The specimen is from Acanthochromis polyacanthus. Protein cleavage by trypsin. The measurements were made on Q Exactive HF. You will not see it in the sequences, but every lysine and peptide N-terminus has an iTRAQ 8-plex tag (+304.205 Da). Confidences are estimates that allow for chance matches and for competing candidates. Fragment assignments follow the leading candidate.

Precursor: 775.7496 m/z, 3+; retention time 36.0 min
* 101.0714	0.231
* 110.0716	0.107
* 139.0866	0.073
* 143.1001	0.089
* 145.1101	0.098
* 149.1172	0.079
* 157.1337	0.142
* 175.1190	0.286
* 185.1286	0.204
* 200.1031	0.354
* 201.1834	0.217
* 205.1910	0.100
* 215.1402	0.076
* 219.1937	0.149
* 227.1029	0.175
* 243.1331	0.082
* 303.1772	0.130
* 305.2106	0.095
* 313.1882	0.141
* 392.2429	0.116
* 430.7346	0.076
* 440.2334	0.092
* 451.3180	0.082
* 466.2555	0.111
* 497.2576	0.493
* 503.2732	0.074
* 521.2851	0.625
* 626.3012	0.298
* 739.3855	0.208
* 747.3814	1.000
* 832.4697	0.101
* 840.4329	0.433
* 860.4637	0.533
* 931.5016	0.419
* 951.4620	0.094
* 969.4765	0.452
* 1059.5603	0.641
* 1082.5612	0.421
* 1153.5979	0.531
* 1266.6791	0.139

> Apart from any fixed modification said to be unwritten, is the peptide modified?
Negative.

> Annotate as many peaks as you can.
101.0714 is Imm-Q | 110.0716 is Imm-H | 157.1337 is IA-CO internal | 175.1190 is y(1) | 185.1286 is IA internal | 200.1031 is AQ internal | 215.1402 is TL internal | 227.1029 is EP internal | 243.1331 is EI internal | 303.1772 is y(2) | 305.2106 is intact tag | 313.1882 is IAQ internal | 392.2429 is b(1) | 440.2334 is y(3) | 497.2576 is y(4) | 503.2732 is b(2)-H2O | 521.2851 is b(2) | 626.3012 is y(5) | 739.3855 is y(6) | 747.3814 is b(4) | 832.4697 is a(5) | 840.4329 is y(7) | 860.4637 is b(5) | 931.5016 is b(6) | 951.4620 is y(8)-H2O | 969.4765 is y(8) | 1059.5603 is b(7) | 1082.5612 is y(9) | 1153.5979 is y(10) | 1266.6791 is y(11)

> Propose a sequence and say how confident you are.
SEPEIAQIALETLEGHQR
Estimated probability: 99%

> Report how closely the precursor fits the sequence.
Theory gives m/z 775.7499; the error is then -0.4 ppm.

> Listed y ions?
y1, y2, y3, y4, y5, y6, y7, y8, y9, y10 and y11.

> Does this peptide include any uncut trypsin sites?
Missed sites: 0.

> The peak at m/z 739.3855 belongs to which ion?
The peak at m/z 739.3855 is the ion y(6), which here means the last 6 residues (LEGHQR), charge 1+.